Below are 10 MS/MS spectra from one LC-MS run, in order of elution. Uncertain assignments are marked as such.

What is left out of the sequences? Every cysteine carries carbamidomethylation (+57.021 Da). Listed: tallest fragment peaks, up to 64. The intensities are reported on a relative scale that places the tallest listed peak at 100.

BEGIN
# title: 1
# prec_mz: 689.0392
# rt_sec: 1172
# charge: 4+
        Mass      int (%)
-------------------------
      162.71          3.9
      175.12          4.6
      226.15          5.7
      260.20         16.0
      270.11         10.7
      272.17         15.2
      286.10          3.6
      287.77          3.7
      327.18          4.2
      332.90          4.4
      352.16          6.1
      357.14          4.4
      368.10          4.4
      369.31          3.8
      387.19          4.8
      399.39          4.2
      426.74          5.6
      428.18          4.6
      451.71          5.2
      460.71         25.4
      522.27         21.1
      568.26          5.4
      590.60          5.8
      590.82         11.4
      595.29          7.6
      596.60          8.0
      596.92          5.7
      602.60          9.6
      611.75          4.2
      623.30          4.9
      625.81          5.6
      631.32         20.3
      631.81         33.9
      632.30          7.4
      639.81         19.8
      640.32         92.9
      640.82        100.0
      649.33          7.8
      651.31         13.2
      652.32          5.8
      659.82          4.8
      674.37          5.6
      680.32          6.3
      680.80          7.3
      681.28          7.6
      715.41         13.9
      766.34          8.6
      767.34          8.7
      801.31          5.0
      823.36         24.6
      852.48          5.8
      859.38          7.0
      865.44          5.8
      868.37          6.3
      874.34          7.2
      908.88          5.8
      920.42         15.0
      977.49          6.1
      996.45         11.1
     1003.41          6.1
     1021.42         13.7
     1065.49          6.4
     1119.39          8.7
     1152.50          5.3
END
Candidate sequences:
1. VDHKDVGTEPRS(ph)DDDSPGDESYPR (prob. 35%)
2. VDHKDVGTEPRSDDDS(ph)PGDESYPR (prob. 35%)
3. VDHKDVGT(ph)EPRSDDDSPGDESYPR (prob. 20%)
Fragment annotation under the best match: 175.12 = y1 | 272.17 = y2 | 522.27 = y4 | 651.31 = y5 | 766.34 = y6 | 823.36 = y7 | 920.42 = y8 | 460.71 = y8 2+ | 352.16 = b3 | 595.29 = b5 | 451.71 = y8-H2O 2+ | 1152.50 = y21-H3PO4 2+ | 652.32 = b12-H3PO4 2+ | 767.34 = b14-H3PO4 2+ | 868.37 = b16-H3PO4 2+ | 270.11 = int PGD | 357.14 = int DSPG | 387.19 = int VGTE

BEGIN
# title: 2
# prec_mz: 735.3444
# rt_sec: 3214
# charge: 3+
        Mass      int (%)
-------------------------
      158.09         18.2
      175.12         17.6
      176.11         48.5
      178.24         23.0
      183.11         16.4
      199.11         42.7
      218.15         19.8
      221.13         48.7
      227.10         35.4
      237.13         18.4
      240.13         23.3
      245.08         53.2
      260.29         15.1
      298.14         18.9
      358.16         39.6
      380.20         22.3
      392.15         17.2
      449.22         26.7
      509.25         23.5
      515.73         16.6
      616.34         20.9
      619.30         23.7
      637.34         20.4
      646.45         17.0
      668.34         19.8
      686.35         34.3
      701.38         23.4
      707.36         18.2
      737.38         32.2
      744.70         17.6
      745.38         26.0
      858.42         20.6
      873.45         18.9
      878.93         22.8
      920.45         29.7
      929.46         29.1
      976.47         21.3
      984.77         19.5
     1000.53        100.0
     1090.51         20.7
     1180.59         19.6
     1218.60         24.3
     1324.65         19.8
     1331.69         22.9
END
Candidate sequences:
1. FTTS(ph)DVAAIETDKEGVQNAK (prob. 65%)
2. FTT(ph)SDVAAIETDKEGVQNAK (prob. 20%)
3. FT(ph)TSDVAAIETDKEGVQNAK (prob. 5%)
Fragment annotation under the best match: 218.15 = y2 | 616.34 = y6 | 745.38 = y7 | 1218.60 = y11 | 1331.69 = y12 | 737.38 = y14 2+ | 878.93 = y17-H3PO4 2+ | 929.46 = y18-H3PO4 2+ | 221.13 = a2

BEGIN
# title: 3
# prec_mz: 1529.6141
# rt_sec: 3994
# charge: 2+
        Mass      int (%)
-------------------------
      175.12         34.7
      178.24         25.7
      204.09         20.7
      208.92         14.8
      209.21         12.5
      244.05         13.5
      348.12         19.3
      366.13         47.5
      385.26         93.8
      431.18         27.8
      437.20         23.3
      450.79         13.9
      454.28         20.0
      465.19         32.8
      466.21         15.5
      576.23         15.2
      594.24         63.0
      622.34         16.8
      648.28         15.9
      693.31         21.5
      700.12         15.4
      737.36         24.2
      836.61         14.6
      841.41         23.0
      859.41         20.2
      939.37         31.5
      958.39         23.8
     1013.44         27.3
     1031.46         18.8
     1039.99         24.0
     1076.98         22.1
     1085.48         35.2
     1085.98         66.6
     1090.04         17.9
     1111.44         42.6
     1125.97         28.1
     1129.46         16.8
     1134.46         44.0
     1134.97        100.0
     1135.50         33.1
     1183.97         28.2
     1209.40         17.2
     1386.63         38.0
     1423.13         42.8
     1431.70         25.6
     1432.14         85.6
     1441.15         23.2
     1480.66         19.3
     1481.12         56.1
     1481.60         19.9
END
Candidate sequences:
1. YSDVEVPASVTGHSFASDGDS(ph)GTCS(ph)PLR (prob. 65%)
2. YSDVEVPASVTGHSFASDGDSGT(ph)CS(ph)PLR (prob. 10%)
3. YSDVEVPASVTGHS(ph)FASDGDSGTCS(ph)PLR (prob. 5%)
4. something else (prob. 20%)
Fragment annotation under the best match: 175.12 = y1 | 385.26 = y3 | 1209.40 = y10 | 366.13 = b3 | 465.19 = b4 | 594.24 = b5 | 693.31 = b6 | 454.28 = y4-H3PO4 | 939.37 = y8-H3PO4 | 1111.44 = y10-H3PO4 | 1134.46 = y22-H3PO4 2+ | 348.12 = b3-H2O | 576.23 = b5-H2O | 437.20 = a4 | 431.18 = int SDVE

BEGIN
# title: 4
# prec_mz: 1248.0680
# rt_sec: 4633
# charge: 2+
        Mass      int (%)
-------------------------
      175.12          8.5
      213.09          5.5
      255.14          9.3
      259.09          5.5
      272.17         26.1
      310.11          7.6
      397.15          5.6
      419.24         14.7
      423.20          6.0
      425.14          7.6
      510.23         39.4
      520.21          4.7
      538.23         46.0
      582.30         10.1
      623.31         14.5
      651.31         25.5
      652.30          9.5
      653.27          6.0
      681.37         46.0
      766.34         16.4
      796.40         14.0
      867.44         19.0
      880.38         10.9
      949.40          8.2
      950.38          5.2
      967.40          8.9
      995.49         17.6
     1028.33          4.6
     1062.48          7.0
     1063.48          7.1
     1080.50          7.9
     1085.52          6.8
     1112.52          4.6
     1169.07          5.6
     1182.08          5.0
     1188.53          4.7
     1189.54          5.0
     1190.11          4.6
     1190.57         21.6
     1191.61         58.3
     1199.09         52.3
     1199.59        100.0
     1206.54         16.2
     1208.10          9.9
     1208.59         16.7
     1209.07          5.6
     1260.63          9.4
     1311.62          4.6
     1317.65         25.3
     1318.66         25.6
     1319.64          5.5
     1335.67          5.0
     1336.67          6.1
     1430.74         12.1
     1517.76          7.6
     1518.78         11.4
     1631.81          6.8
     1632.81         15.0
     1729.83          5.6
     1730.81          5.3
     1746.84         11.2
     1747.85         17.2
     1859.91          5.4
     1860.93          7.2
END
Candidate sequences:
1. LDDGHLNNS(ph)LGSPVQADVYFPR at M+1 (prob. 90%)
Fragment annotation: 175.12 = y1 | 272.17 = y2 | 419.24 = y3 | 582.30 = y4 | 681.37 = y5 | 796.40 = y6 | 867.44 = y7 | 995.49 = y8 | 1191.61 = y10 | 1335.67 = y12 | 538.23 = b5 | 651.31 = b6 | 255.14 = y2-NH3 | 1260.63 = y11-H2O | 1317.65 = y12-H2O | 1430.74 = y13-H2O | 1517.76 = y14-H3PO4 | 1631.81 = y15-H3PO4 | 520.21 = b5-H2O | 510.23 = a5 | 623.31 = a6 | 310.11 = int DGH | 423.20 = int DGHL | 425.14 = int DDGH | 1318.66 = y12-H2O 13C | 1336.67 = y12 13C | 1518.78 = y14-H3PO4 13C | 1632.81 = y15-H3PO4 13C

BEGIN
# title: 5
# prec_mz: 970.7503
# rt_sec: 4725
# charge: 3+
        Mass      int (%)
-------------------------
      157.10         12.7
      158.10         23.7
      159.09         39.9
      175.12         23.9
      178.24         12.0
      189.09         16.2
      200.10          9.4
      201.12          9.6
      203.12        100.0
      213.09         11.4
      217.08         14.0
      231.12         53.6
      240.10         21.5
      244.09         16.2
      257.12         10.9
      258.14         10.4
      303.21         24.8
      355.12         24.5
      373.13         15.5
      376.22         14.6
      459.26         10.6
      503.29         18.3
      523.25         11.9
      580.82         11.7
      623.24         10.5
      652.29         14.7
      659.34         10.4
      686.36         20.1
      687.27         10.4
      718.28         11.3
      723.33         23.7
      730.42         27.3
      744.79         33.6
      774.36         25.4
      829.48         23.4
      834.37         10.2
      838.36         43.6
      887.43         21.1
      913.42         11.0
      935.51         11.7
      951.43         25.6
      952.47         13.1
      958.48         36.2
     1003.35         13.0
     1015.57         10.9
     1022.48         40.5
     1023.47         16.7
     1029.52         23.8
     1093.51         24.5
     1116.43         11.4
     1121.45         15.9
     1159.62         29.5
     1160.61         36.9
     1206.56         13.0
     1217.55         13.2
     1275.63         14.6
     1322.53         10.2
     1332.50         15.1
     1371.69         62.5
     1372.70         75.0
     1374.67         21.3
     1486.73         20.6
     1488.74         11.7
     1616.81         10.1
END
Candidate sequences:
1. SEPSS(ph)PDHGSSAIEQDLAALDAEM(ox)TQK (prob. 55%)
2. SEPSSPDHGS(ph)SAIEQDLAALDAEM(ox)TQK (prob. 15%)
3. SEPSSPDHGSS(ph)AIEQDLAALDAEM(ox)TQK (prob. 15%)
4. SEPS(ph)SPDHGSSAIEQDLAALDAEM(ox)TQK (prob. 5%)
Fragment annotation under the best match: 376.22 = y3 | 523.25 = y4 | 652.29 = y5 | 723.33 = y6 | 838.36 = y7 | 951.43 = y8 | 1022.48 = y9 | 1093.51 = y10 | 217.08 = b2 | 1332.50 = b13 | 258.14 = y2-NH3 | 459.26 = y4-CH4SO | 659.34 = y6-CH4SO | 774.36 = y7-CH4SO | 958.48 = y9-CH4SO | 1029.52 = y10-CH4SO | 1206.56 = y23-H3PO4 2+ | 1121.45 = b12-H3PO4 | 189.09 = a2 | 355.12 = int EQD-H2O | 373.13 = int EQD
Probably co-isolated: MVVGGAQAGDSGTYHCTAAEWIQDPDGSWVQVAEKR, 4+, precursor 969.95. Ions: 175.12 = y1 | 231.12 = b2 | 303.21 = y2 | 503.29 = y4 | 730.42 = y6 | 829.48 = y7 | 1015.57 = y8 | 1159.62 = y10 | 1371.69 = y12 | 1486.73 = y13

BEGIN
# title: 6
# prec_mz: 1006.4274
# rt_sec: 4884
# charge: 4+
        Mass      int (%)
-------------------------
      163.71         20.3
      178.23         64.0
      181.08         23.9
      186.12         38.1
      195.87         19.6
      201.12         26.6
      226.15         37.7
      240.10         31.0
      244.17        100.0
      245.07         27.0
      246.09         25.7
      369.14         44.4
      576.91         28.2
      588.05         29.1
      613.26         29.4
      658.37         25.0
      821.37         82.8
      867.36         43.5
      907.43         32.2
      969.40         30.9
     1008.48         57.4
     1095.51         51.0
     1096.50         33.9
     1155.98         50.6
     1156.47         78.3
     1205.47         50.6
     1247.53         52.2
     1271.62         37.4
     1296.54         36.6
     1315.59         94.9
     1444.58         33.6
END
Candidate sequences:
1. EQEASKESESSDHPPMVS(ph)EEDISVGYSTFQDCLPK (prob. 25%)
2. EQEASKES(ph)ESSDHPPMVSEEDISVGYSTFQDCLPK (prob. 10%)
3. EQEASKESES(ph)SDHPPMVSEEDISVGYSTFQDCLPK (prob. 5%)
4. EQEASKESESS(ph)DHPPMVSEEDISVGYSTFQDCLPK (prob. 5%)
5. something else (prob. 55%)
Fragment annotation under the best match: 244.17 = y2 | 907.43 = y7 | 1008.48 = y8 | 1095.51 = y9 | 1315.59 = y11 | 1444.58 = b13 | 226.15 = y2-H2O | 240.10 = b2-H2O | 369.14 = b3-H2O | 969.40 = b18-H3PO4 2+ | 1155.98 = b21-H3PO4 2+ | 1156.47 = b21-H3PO4 2+ 13C

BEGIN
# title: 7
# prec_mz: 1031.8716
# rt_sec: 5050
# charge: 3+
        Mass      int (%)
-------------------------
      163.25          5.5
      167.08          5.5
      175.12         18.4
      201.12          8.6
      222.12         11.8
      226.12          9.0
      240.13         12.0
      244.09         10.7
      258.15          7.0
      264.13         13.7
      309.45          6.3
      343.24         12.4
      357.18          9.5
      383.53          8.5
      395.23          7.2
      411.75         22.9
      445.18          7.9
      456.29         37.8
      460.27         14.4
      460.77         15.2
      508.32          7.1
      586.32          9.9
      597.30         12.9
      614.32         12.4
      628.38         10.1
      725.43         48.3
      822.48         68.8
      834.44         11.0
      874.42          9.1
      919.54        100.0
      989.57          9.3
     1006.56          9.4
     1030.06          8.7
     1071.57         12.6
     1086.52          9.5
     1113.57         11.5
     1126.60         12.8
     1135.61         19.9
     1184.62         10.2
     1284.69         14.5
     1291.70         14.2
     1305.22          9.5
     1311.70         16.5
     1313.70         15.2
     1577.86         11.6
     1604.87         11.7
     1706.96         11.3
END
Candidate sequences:
1. LSGINEIPRPFSPPVTS(ph)NTSPPPTAPLAR (prob. 35%)
2. LSGINEIPRPFSPPVTSNTS(ph)PPPTAPLAR (prob. 25%)
3. LSGINEIPRPFSPPVT(ph)SNTSPPPTAPLAR (prob. 10%)
4. LSGINEIPRPFSPPVTSNT(ph)SPPPTAPLAR (prob. 10%)
5. something else (prob. 20%)
Fragment annotation under the best match: 175.12 = y1 | 456.29 = y4 | 628.38 = y6 | 725.43 = y7 | 822.48 = y8 | 411.75 = y8 2+ | 919.54 = y9 | 460.27 = y9 2+ | 1006.56 = y10 | 201.12 = b2 | 258.15 = b3 | 614.32 = b6 | 1311.70 = b12 | 1604.87 = b15 | 240.13 = b3-H2O | 597.30 = b6-NH3 | 1184.62 = b23-H3PO4 2+ | 586.32 = a6 | 244.09 = int NE | 357.18 = int INE | 395.23 = int PPVT | 460.77 = y9 2+ 13C

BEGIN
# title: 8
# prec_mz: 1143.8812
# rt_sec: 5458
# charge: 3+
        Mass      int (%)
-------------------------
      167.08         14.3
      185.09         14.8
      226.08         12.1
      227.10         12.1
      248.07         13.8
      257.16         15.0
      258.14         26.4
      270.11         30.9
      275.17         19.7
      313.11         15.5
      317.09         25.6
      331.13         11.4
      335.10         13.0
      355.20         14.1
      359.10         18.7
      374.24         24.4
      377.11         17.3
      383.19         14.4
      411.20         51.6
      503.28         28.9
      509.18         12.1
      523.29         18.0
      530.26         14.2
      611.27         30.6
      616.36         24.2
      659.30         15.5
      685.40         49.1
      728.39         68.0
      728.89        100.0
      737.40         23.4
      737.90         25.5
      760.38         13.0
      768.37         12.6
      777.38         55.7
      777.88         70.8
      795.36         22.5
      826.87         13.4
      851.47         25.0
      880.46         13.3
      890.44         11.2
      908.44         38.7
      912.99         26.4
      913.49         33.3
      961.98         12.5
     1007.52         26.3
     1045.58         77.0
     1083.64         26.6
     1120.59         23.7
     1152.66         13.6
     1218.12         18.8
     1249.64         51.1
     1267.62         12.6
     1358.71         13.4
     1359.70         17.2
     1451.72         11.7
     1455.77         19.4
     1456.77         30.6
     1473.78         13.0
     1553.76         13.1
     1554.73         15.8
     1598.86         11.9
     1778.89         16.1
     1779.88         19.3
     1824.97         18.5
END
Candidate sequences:
1. GIKDDEHIVLEPGDLFPPFS(ph)PPPS(ph)PRGEVK (prob. 90%)
Fragment annotation: 685.40 = y6 | 795.36 = b7 | 908.44 = b8 | 1007.52 = b9 | 1120.59 = b10 | 1249.64 = b11 | 1778.89 = b16 | 851.47 = y8-H3PO4 | 1045.58 = y10-H3PO4 | 523.29 = y10-H3PO4 2+ | 777.38 = y14-H3PO4 2+ | 890.44 = b8-H2O | 880.46 = a8 | 270.11 = int PGD | 383.19 = int PGDL | 509.18 = int PPFS(ph) | 530.26 = int PGDLF | 777.88 = y14-H3PO4 2+ 13C

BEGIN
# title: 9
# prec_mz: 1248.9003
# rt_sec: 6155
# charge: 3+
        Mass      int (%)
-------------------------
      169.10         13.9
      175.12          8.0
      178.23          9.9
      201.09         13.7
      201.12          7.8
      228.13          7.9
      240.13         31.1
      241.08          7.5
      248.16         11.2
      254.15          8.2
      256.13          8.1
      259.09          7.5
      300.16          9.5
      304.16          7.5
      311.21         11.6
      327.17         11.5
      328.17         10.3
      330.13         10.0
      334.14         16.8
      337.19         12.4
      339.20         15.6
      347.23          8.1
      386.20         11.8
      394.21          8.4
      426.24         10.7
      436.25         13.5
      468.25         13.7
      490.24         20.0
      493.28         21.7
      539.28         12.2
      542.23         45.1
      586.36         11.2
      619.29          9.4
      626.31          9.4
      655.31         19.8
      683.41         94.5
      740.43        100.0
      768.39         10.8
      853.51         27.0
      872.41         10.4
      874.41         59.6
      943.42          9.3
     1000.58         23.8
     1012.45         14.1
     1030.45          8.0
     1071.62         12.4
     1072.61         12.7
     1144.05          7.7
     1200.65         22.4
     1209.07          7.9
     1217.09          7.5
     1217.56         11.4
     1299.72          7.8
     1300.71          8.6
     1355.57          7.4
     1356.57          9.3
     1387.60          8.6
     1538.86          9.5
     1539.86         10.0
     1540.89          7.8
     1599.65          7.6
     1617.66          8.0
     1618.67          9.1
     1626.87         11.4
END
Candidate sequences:
1. ASLNPFDEDDLSS(ph)PTEGAIS(ph)PAAVEAFLGPPAAVTK (prob. 50%)
2. ASLNPFDEDDLS(ph)SPTEGAIS(ph)PAAVEAFLGPPAAVTK (prob. 15%)
3. ASLNPFDEDDLS(ph)S(ph)PTEGAISPAAVEAFLGPPAAVTK (prob. 15%)
4. something else (prob. 20%)
Fragment annotation under the best match: 248.16 = y2 | 347.23 = y3 | 586.36 = y6 | 683.41 = y7 | 740.43 = y8 | 853.51 = y9 | 1000.58 = y10 | 1071.62 = y11 | 1200.65 = y12 | 1299.72 = y13 | 1538.86 = y16 | 386.20 = b4 | 201.12 = y4-NH3 2+ | 254.15 = b3-H2O | 169.10 = int PA | 201.09 = int EA | 228.13 = int LN | 240.13 = int PAA | 300.16 = int AVE | 337.19 = int PPAA | 339.20 = int PAAV | 436.25 = int PPAAV | 468.25 = int PAAVE | 539.28 = int PAAVEA | 1539.86 = y16 13C

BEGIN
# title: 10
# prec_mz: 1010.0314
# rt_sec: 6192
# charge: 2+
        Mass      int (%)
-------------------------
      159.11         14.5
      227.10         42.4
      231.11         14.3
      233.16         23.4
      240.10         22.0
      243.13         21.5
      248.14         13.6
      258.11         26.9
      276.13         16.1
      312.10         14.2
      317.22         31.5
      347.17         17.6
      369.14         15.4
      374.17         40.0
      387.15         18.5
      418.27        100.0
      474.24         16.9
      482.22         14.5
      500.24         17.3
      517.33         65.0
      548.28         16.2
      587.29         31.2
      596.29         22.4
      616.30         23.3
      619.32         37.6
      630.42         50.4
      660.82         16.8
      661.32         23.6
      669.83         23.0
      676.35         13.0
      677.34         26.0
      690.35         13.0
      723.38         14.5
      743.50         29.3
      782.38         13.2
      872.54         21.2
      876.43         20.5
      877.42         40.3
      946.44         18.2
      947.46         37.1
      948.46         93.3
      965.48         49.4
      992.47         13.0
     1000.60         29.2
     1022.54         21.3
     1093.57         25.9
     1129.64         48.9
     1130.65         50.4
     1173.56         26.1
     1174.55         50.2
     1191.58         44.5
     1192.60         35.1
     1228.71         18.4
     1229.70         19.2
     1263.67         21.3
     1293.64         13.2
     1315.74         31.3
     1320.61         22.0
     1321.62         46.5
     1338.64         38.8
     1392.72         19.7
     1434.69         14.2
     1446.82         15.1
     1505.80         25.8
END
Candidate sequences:
1. EEGVVLEAVAWLAGGTVYR (prob. 90%)
Fragment annotation: 723.38 = y7 | 1022.54 = y9 | 1093.57 = y10 | 1263.67 = y12 | 1392.72 = y13 | 1505.80 = y14
Probably co-isolated: QFAPIHAEAPEFIEMSVEQEILVTGIK, 3+, precursor 1009.52. Ions: 276.13 = b2 | 317.22 = y3 | 517.33 = y5 | 872.54 = y8 | 965.48 = b9 | 1000.60 = y9 | 1129.64 = y10 | 1191.58 = b11 | 1228.71 = y11 | 1315.74 = y12 | 1338.64 = b12

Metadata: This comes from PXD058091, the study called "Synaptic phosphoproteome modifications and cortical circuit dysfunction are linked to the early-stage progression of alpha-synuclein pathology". The sample derives from Mus musculus. Sample details: strain: C57; material: sensorimotor cortex homogenate; treatment: alpha-synuclein preformed fibrils; time: 3 months post-injection; extract: phosphopeptide enrichment (PolyMAC). The enzyme used for digestion was trypsin. Precursors were fragmented using HCD; instrument: Orbitrap Fusion Lumos.